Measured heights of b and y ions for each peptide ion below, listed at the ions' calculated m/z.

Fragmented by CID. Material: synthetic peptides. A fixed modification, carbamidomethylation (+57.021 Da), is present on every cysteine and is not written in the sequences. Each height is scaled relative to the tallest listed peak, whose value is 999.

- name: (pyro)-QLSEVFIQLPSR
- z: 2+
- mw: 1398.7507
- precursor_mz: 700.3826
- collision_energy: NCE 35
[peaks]
> 262.151 10 y2
> 312.155 30 b3
> 359.204 889 y3
> 441.198 210 b4
> 472.288 989 y4
> 540.266 569 b5
> 544.809 20 y9 2+
> 588.325 50 y10 2+
> 600.346 939 y5
> 687.335 669 b6
> 713.430 549 y6
> 800.419 999 b7
> 860.499 859 y7
> 928.477 210 b8
> 959.567 120 y8
> 1041.562 879 b9
> 1138.614 20 b10

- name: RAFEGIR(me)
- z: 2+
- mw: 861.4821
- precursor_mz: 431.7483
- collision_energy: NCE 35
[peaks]
> 189.135 619 y1
> 228.146 60 b2
> 302.219 30 y2
> 318.179 10 y5 2+
> 337.685 20 b6 2+
> 359.240 699 y3
> 375.214 70 b3
> 488.283 110 y4
> 504.257 519 b4
> 561.278 300 b5
> 635.351 330 y5
> 674.362 999 b6
> 706.388 460 y6

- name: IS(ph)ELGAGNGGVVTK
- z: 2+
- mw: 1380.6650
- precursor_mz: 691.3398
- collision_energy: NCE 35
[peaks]
> 248.160 170 y2
> 281.090 50 b2
> 347.229 200 y3
> 401.725 20 y9 2+
> 410.132 100 b3
> 446.297 50 y4
> 486.777 50 y11 2+
> 503.319 100 y5
> 523.216 140 b4
> 551.299 40 y12 2+
> 560.340 230 y6
> 580.238 50 b5
> 651.275 90 b6
> 674.383 230 y7
> 708.296 30 b7
> 731.405 739 y8
> 802.442 390 y9
> 822.339 50 b8
> 859.463 999 y10
> 879.361 10 b9
> 936.382 170 b10
> 972.547 190 y11
> 1035.451 60 b11
> 1101.590 100 y12
> 1134.519 60 b12
> 1235.567 40 b13

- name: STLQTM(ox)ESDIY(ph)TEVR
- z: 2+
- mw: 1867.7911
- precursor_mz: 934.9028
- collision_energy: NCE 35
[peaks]
> 274.187 40 y2
> 403.230 40 y3
> 430.230 50 b4
> 488.213 80 y7 2+
> 504.278 250 y4
> 531.277 40 b5
> 596.250 20 y9 2+
> 669.768 70 y10 2+
> 678.313 60 b6
> 720.292 110 y11 2+
> 747.307 689 y5
> 784.321 350 y12 2+
> 807.355 150 b7
> 840.863 450 y13 2+
> 860.391 400 y6
> 891.387 490 y14 2+
> 894.387 999 b8
> 975.418 250 y7
> 1009.414 100 b9
> 1062.450 450 y8
> 1122.498 180 b10
> 1191.493 210 y9
> 1338.528 180 y10
> 1365.528 100 b11
> 1439.576 300 y11
> 1466.576 30 b12
> 1567.635 20 y12
> 1595.618 60 b13
> 1694.687 60 b14

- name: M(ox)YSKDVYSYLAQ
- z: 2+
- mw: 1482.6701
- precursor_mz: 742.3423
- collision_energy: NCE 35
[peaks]
> 218.114 100 y2
> 311.106 50 b2
> 331.198 160 y3
> 398.138 30 b3
> 494.261 160 y4
> 526.233 30 b4
> 543.777 20 y9 2+
> 577.247 280 b9 2+
> 581.293 300 y5
> 587.293 40 y10 2+
> 633.789 829 b10 2+
> 641.260 60 b5
> 669.308 899 b11 2+
> 843.425 40 y7
> 903.392 549 b7
> 958.452 30 y8
> 990.424 280 b8
> 1086.547 40 y9
> 1153.487 539 b9
> 1173.579 60 y10
> 1266.571 849 b10
> 1336.642 120 y11
> 1337.608 999 b11

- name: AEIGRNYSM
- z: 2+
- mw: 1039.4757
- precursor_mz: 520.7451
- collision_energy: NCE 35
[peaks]
> 150.058 80 y1
> 201.087 210 b2
> 237.090 220 y2
> 314.171 70 b3
> 364.163 10 y6 2+
> 371.193 50 b4
> 400.154 30 y3
> 402.704 60 b7 2+
> 420.705 999 y7 2+
> 446.220 779 b8 2+
> 485.227 40 y8 2+
> 527.294 40 b5
> 641.337 50 b6
> 670.298 30 y5
> 727.319 390 y6
> 804.400 410 b7
> 840.403 400 y7
> 891.432 569 b8

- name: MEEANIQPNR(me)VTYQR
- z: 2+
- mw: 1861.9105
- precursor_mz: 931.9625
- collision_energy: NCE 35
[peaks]
> 303.178 20 y2
> 390.133 40 b3
> 461.170 40 b4
> 466.241 60 y3
> 524.288 30 y8 2+
> 567.289 130 y4
> 575.213 60 b5
> 588.318 50 y9 2+
> 599.288 10 b10 2+
> 644.860 80 y10 2+
> 648.822 10 b11 2+
> 666.357 130 y5
> 688.297 130 b6
> 699.346 10 b12 2+
> 701.881 90 y11 2+
> 737.400 999 y12 2+
> 801.921 460 y13 2+
> 816.356 20 b7
> 836.474 30 y6
> 844.907 10 b14 2+
> 866.442 20 y14 2+
> 1047.569 70 y8
> 1175.628 10 y9
> 1197.568 30 b10
> 1296.636 70 b11
> 1397.684 40 b12
> 1560.748 40 b13
> 1688.806 160 b14

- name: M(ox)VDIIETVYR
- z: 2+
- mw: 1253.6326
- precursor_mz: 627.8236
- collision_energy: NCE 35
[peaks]
> 247.111 194 b2
> 338.182 416 y2
> 362.138 375 b3
> 390.716 28 y6 2+
> 437.251 208 y3
> 447.258 250 y7 2+
> 475.222 472 b4
> 504.772 55 y8 2+
> 538.298 486 y4
> 554.306 125 y9 2+
> 588.306 486 b5
> 667.341 694 y5
> 717.349 264 b6
> 780.425 999 y6
> 818.396 97 b7
> 893.509 278 y7
> 917.465 153 b8
> 1008.536 624 y8
> 1080.528 180 b9
> 1107.604 28 y9

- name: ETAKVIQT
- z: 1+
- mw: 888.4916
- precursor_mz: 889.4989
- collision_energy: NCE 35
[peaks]
> 302.135 30 b3
> 430.230 240 b4
> 529.298 719 b5
> 588.372 140 y5
> 642.382 999 b6
> 659.409 180 y6
> 760.456 80 y7
> 770.441 899 b7

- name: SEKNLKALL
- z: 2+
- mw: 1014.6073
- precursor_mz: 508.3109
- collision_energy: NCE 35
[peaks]
> 217.082 200 b2
> 245.186 180 y2
> 316.223 40 y3
> 345.177 50 b3
> 350.703 30 b6 2+
> 386.222 120 b7 2+
> 400.274 859 y7 2+
> 442.764 999 b8 2+
> 444.318 240 y4
> 459.220 130 b4
> 464.795 60 y8 2+
> 557.402 130 y5
> 572.304 290 b5
> 671.445 380 y6
> 700.399 350 b6
> 771.436 280 b7
> 799.540 230 y7
> 884.520 130 b8

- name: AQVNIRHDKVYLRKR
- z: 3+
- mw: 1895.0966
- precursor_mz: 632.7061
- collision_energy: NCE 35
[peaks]
> 200.103 30 b2
> 303.214 30 y2
> 417.769 30 y6 2+
> 459.315 20 y3
> 467.746 20 b8 2+
> 481.817 799 y7 2+
> 526.298 10 b5
> 531.794 70 b9 2+
> 539.330 30 y8 2+
> 572.399 120 y4
> 581.328 60 b10 2+
> 607.859 70 y9 2+
> 662.860 10 b11 2+
> 682.399 40 b6
> 719.402 50 b12 2+
> 735.462 90 y5
> 742.452 10 y11 2+
> 797.452 60 b13 2+
> 799.474 50 y12 2+
> 819.458 80 b7
> 834.531 30 y6
> 849.008 100 y13 2+
> 861.500 999 b14 2+
> 934.485 460 b8
> 962.626 20 y7

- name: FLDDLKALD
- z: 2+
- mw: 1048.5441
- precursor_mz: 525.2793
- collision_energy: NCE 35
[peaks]
> 247.129 20 y2
> 261.160 240 b2
> 318.166 20 y3
> 337.690 10 y6 2+
> 376.187 70 b3
> 446.261 80 y4
> 451.745 70 y8 2+
> 458.761 130 b8 2+
> 491.214 70 b4
> 559.345 70 y5
> 604.298 60 b5
> 674.372 100 y6
> 732.393 30 b6
> 789.399 999 y7
> 803.430 90 b7
> 902.483 50 y8
> 916.514 250 b8

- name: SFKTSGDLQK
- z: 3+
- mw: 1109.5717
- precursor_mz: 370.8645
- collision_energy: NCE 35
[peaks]
> 147.113 40 y1
> 194.631 30 y3 2+
> 235.108 180 b2
> 252.145 30 y4 2+
> 275.171 30 y2
> 276.145 50 b5 2+
> 280.656 40 y5 2+
> 304.656 30 b6 2+
> 324.172 30 y6 2+
> 362.169 120 b7 2+
> 363.203 20 b3
> 388.255 140 y3
> 418.711 30 b8 2+
> 438.743 999 y8 2+
> 464.250 90 b4
> 482.740 50 b9 2+
> 503.282 120 y4
> 512.277 220 y9 2+
> 551.282 20 b5
> 560.304 70 y5
> 608.304 20 b6
> 647.336 20 y6
> 723.331 40 b7
> 748.384 40 y7

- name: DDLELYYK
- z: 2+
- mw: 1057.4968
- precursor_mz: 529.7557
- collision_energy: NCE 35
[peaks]
> 231.061 260 b2
> 310.176 250 y2
> 344.145 270 b3
> 358.187 160 y5 2+
> 414.729 260 y6 2+
> 472.242 330 y7 2+
> 473.188 819 b4
> 586.324 719 y4
> 715.366 999 y5
> 749.335 140 b6
> 828.450 759 y6
> 912.399 240 b7
> 943.477 20 y7